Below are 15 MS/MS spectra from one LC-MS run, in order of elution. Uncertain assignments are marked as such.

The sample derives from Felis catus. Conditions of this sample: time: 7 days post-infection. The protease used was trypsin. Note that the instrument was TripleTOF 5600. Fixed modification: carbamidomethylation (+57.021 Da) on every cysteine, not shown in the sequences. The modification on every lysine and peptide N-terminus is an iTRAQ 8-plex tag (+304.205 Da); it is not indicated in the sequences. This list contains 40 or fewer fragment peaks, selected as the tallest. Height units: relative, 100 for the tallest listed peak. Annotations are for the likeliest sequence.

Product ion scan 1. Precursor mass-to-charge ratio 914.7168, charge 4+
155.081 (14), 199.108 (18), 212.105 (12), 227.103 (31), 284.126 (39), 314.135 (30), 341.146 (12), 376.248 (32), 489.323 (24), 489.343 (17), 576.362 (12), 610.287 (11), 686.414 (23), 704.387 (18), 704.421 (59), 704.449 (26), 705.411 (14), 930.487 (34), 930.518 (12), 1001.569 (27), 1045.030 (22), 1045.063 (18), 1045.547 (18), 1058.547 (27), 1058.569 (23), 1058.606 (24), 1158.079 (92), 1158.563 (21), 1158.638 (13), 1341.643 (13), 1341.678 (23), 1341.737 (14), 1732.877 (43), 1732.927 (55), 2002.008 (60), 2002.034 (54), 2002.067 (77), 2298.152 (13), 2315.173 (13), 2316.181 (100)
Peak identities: 155.081 = int(GP), 199.108 = int(PT), 227.103 = int(PE), 314.135 = int(PES), 341.146 = int(GPGE), 376.248 = b1, 489.343 = b2, 576.362 = b3, 686.414 = b4-H2O, 704.421 = b4, 930.518 = b6, 1001.569 = b7, 1045.030 = y22++, 1058.569 = b8, 1158.079 = y24++, 1341.678 = b11, 1732.877 = b34-NH3++, 1732.927 = y18, 2002.034 = y21, 2298.152 = y24-NH3, 2315.173 = y24
Leading candidate: ALSQPEAGPGEPESPTAPVQTEAAAPARPSAGGPR
Reliability: 90%
Alternative assignments: nothing close
Monoisotopic mass: 3654.8545 Da; Precursor mass error: -4.5 ppm

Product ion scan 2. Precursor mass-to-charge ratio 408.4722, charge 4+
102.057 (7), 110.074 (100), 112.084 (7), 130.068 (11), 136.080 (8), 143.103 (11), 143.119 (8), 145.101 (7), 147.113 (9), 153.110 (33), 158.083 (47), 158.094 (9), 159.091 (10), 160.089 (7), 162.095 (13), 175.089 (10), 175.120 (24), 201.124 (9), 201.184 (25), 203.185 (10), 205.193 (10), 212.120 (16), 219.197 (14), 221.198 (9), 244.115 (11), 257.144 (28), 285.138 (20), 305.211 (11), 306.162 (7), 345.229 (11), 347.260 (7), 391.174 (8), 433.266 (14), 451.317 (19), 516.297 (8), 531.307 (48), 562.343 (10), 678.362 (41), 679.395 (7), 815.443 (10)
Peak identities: 305.211 = intact tag, 433.266 = b1, 451.317 = y1
Leading candidate: QEFDLENK
Reliability: 90%
Alternative assignments: nothing close
Monoisotopic mass: 1629.8824 Da; Precursor mass error: -13.9 ppm

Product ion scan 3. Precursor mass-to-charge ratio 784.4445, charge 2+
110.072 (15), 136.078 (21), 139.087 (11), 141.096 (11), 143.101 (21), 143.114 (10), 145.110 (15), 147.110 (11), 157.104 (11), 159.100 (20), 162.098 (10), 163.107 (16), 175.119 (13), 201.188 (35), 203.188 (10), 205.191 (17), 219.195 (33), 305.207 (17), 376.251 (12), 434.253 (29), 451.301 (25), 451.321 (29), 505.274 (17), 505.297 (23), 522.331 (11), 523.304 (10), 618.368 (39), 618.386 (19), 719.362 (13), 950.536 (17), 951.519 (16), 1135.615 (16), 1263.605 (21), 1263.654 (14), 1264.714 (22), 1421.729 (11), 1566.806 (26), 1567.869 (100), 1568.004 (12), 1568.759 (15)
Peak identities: 434.253 = b1, 451.321 = y1, 505.297 = b2, 523.304 = y6-H2O++, 618.368 = b3, 950.536 = y5
Leading candidate: EALPTWDK
Reliability: 95%
Alternative assignments: nothing close
Monoisotopic mass: 1566.8867 Da; Precursor mass error: -7.8 ppm

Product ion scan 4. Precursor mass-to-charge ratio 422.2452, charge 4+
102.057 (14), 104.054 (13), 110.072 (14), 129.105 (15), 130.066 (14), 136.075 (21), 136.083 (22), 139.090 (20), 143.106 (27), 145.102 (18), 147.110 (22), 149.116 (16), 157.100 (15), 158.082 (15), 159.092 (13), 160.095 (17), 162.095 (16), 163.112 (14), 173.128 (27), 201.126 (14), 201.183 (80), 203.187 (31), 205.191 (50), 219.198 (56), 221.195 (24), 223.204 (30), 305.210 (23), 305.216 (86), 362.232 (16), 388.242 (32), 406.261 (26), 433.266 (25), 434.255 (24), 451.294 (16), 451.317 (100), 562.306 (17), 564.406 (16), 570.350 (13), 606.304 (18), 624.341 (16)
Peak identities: 104.054 = Imm-M, 305.210 = intact tag, 406.261 = b1, 451.317 = y1, 564.406 = y2, 624.341 = b3
Leading candidate: TMSINAAELK
Reliability: 90%
Alternative assignments: nothing close
Monoisotopic mass: 1684.9643 Da; Precursor mass error: -7.5 ppm

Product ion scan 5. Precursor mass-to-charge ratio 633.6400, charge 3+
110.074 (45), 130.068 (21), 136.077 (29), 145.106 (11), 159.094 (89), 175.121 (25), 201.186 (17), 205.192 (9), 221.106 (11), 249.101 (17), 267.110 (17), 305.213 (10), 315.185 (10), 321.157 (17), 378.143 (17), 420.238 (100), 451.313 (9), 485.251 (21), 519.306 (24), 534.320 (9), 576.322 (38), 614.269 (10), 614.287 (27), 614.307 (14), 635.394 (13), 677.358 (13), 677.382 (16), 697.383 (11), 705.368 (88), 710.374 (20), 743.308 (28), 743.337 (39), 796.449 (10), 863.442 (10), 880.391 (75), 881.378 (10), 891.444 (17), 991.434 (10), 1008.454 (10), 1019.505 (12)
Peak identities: 110.074 = Imm-H, 136.077 = Imm-Y, 159.094 = Imm-W, 175.121 = y1, 267.110 = int(HE), 305.213 = intact tag, 321.157 = y2-NH3, 420.238 = b1, 485.251 = y3, 519.306 = b2, 576.322 = b3, 614.287 = y4, 705.368 = b4, 743.337 = y5, 880.391 = y6, 891.444 = b5, 991.434 = y7-NH3, 1008.454 = y7, 1019.505 = b6
Leading candidate: DVGEWQHEEFYR
Reliability: 90%
Alternative assignments: nothing close
Monoisotopic mass: 1897.8902 Da; Precursor mass error: +4.2 ppm

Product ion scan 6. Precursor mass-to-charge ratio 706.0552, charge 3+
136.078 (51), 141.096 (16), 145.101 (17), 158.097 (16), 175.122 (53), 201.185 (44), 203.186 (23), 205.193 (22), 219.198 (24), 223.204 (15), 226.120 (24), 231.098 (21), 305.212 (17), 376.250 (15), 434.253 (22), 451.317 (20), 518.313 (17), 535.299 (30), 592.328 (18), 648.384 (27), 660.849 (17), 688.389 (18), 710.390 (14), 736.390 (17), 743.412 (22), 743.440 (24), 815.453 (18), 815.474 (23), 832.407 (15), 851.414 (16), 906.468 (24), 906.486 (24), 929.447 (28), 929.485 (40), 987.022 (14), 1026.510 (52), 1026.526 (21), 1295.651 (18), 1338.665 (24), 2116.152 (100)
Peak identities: 175.122 = y1, 305.212 = intact tag, 535.299 = b2, 648.384 = b3, 815.474 = y7, 1338.665 = y12-NH3
Leading candidate: TELLPGDRDNLAIQTR
Reliability: 90%
Alternative assignments: nothing close
Monoisotopic mass: 2115.1591 Da; Precursor mass error: -7.2 ppm

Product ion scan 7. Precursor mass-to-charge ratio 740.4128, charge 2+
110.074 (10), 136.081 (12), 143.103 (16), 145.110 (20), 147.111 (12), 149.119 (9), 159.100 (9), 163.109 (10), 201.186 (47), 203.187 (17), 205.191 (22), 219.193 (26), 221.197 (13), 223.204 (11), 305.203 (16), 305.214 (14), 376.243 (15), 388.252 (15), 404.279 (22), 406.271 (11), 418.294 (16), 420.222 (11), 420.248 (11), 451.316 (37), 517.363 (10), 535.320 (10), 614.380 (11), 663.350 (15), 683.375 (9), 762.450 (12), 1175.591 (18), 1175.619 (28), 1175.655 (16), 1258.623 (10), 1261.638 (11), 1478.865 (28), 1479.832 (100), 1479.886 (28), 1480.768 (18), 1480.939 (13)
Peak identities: 305.214 = intact tag, 404.279 = b1, 451.316 = y1, 614.380 = y2, 1479.832 = precursor
Leading candidate: VEDAFYK
Reliability: 45%
Alternative assignments: ALDDFYK - 10%; other - 45%
The evidence is split between these peptides.

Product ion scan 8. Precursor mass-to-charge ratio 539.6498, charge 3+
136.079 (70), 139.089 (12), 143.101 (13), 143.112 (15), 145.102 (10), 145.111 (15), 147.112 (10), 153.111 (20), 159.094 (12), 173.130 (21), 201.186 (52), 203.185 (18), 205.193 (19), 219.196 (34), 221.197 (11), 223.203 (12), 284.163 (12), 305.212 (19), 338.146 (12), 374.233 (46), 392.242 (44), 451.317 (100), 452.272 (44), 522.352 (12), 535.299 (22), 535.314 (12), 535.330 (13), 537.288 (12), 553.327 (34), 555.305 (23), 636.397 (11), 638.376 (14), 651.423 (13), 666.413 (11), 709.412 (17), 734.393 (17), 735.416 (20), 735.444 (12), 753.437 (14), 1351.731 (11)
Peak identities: 305.212 = intact tag, 451.317 = y1, 452.272 = b1, 522.352 = y2, 535.314 = b2-H2O, 553.327 = b2, 636.397 = y3, 666.413 = b3, 734.393 = y4-NH3, 735.444 = b4-H2O, 753.437 = b4
Leading candidate: FTISIDNAK
Reliability: 99%
Alternative assignments: nothing close
Monoisotopic mass: 1615.9395 Da; Precursor mass error: -7.4 ppm

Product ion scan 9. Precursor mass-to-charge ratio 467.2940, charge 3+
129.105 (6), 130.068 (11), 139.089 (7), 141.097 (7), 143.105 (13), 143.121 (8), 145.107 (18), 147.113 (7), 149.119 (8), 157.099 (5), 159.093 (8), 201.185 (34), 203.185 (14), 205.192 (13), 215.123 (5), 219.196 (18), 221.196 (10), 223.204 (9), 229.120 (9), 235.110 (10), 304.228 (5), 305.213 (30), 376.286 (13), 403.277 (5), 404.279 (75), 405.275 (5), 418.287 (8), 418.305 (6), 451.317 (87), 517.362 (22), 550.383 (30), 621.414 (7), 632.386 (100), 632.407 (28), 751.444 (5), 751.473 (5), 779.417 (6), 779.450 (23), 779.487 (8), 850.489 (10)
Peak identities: 305.213 = intact tag, 376.286 = a1, 404.279 = b1, 451.317 = y1, 517.362 = b2, 550.383 = y2, 621.414 = y3, 632.386 = b3, 751.473 = y4-NH3, 779.450 = b4, 850.489 = b5
Leading candidate: VIDFAVK
Reliability: 99%
Alternative assignments: nothing close
Monoisotopic mass: 1398.8696 Da; Precursor mass error: -6.7 ppm

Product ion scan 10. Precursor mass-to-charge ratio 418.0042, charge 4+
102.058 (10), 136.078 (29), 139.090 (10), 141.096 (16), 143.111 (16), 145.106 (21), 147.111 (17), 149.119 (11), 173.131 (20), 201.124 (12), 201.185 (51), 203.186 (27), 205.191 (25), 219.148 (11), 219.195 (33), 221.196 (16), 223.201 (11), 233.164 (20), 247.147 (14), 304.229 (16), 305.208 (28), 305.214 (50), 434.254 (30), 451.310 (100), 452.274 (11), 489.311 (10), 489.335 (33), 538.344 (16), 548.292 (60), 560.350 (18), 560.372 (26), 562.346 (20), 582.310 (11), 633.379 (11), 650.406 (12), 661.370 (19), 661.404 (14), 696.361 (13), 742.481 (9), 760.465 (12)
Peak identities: 305.214 = intact tag, 451.310 = y1, 489.335 = b2, 538.344 = y2, 560.372 = b3, 742.481 = b5-H2O
Leading candidate: LAALSIEESK
Reliability: 90%
Alternative assignments: nothing close
Monoisotopic mass: 1667.9919 Da; Precursor mass error: -2.5 ppm

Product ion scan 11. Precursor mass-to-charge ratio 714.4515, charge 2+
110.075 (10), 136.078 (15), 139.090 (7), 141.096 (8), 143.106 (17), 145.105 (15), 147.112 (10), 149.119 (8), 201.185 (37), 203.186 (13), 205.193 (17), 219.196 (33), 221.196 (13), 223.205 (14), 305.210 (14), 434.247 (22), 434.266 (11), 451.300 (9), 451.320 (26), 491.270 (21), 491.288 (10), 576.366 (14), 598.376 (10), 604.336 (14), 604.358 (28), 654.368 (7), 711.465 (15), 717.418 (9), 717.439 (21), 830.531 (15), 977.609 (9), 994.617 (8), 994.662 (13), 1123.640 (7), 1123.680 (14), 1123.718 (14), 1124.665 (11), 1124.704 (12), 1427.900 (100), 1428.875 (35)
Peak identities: 305.210 = intact tag, 434.247 = b1, 451.320 = y1, 491.270 = b2, 576.366 = a3, 598.376 = y2, 604.358 = b3, 711.465 = y3, 717.439 = b4, 830.531 = b5, 977.609 = b6, 994.662 = y6, 1427.900 = precursor
Leading candidate: EGIILFK
Reliability: 99%
Alternative assignments: nothing close
Monoisotopic mass: 1426.9009 Da; Precursor mass error: -8.7 ppm

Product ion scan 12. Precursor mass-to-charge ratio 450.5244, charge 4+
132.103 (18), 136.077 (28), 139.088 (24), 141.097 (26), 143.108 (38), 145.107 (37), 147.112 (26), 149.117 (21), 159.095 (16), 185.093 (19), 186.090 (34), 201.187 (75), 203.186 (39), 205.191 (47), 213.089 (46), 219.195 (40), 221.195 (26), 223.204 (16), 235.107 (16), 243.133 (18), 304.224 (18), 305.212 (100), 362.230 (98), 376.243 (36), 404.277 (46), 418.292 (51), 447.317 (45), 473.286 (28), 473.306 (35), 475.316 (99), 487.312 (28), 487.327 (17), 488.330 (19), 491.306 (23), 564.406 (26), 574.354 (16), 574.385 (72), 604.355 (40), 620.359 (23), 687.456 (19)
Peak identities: 305.212 = intact tag, 362.230 = b1, 447.317 = a2, 475.316 = b2, 564.406 = y2, 574.385 = b3, 604.355 = y8-H2O++
Leading candidate: GLVLGQEFSIK
Reliability: 90%
Alternative assignments: nothing close
Monoisotopic mass: 1798.0814 Da; Precursor mass error: -7.2 ppm

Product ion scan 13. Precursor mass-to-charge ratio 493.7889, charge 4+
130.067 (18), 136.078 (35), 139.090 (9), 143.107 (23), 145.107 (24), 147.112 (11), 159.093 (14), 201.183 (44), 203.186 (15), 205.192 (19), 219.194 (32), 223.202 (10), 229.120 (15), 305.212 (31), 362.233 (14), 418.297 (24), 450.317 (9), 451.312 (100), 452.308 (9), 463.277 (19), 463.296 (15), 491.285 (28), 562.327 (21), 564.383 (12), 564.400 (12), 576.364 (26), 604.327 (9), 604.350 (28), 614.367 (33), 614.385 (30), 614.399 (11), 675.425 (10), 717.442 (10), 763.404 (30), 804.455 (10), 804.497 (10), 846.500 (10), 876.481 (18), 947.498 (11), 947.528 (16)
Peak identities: 136.078 = Imm-Y, 159.093 = Imm-W, 305.212 = intact tag, 451.312 = y1, 463.296 = a1, 491.285 = b1, 562.327 = b2, 614.385 = y2, 763.404 = b5, 876.481 = b6, 947.528 = b7
Leading candidate: WASGGLALQGIYK
Reliability: 99%
Alternative assignments: nothing close
Monoisotopic mass: 1971.1403 Da; Precursor mass error: -7.0 ppm

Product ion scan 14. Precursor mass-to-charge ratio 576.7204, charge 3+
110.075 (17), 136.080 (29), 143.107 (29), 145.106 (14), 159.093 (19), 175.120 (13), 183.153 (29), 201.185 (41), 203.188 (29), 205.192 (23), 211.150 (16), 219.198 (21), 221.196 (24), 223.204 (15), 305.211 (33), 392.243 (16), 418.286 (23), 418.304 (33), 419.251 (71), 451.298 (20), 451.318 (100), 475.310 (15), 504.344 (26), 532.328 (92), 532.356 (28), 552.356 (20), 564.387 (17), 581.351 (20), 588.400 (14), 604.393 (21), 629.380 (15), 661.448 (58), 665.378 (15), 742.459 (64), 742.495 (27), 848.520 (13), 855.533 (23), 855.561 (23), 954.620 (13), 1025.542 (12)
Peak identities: 305.211 = intact tag, 419.251 = b1, 451.318 = y1, 504.344 = a2, 532.328 = b2, 564.387 = y2, 629.380 = b3, 661.448 = y3, 742.459 = b4, 855.561 = b5, 954.620 = b6
Leading candidate: NIPIIVLPIK
Reliability: 99%
Alternative assignments: nothing close
Monoisotopic mass: 1727.1534 Da; Precursor mass error: -8.1 ppm

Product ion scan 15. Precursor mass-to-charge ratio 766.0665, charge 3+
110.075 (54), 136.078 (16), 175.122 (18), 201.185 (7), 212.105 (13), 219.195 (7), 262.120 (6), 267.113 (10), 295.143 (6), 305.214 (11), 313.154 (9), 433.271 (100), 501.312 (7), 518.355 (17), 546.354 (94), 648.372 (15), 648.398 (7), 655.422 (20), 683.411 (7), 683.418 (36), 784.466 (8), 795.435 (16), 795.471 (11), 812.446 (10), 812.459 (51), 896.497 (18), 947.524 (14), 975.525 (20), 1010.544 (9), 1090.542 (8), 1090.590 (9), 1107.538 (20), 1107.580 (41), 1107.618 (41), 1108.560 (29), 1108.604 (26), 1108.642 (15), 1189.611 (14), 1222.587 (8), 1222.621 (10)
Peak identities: 136.078 = Imm-Y, 175.122 = y1, 262.120 = int(FN), 295.143 = int(FF), 305.214 = intact tag, 433.271 = b1, 501.312 = y4, 518.355 = a2, 546.354 = b2, 648.372 = y5, 655.422 = a3, 683.411 = b3, 784.466 = a4, 795.435 = b4-NH3, 812.459 = b4, 896.497 = y7, 947.524 = a5, 975.525 = b5, 1010.544 = y8, 1107.580 = y9, 1189.611 = b7, 1222.621 = y10
Leading candidate: QIHEYVDPNTFFNVLR
Reliability: 99%
Alternative assignments: nothing close
Monoisotopic mass: 2295.1955 Da; Precursor mass error: -7.7 ppm